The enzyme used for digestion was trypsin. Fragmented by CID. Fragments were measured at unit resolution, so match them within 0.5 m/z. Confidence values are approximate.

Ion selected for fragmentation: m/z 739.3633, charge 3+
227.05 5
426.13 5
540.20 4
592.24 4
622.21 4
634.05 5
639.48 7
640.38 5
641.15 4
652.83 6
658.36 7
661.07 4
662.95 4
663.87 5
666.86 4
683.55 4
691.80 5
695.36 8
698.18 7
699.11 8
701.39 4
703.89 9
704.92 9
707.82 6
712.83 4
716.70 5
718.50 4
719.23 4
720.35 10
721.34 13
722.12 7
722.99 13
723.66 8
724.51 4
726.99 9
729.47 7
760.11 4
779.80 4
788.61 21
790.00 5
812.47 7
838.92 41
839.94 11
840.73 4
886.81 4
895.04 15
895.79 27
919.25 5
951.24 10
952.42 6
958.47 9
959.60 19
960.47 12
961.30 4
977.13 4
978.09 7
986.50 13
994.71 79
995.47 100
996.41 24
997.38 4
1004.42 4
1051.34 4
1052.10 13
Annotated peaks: 592.24 [y5], 721.34 [y6], 788.61 [y14(2+)], 838.92 [y15(2+)], 895.79 [y16(2+)], 959.60 [y17(2+)], 994.71 [y18(2+)], 227.05 [b2], 426.13 [b4], 812.47 [b15(2+)], 695.36 [b13-H2O(2+) or y19-H2O(3+)]
Proposed peptide: ILAQITGTEHLTESENDN[Deamidated]TK selected as M+1, probability 90%
PTMs: deamidation on N18; Formula: C92H151N25O38; Observed mass: 2215.068 Da (M+1 peak)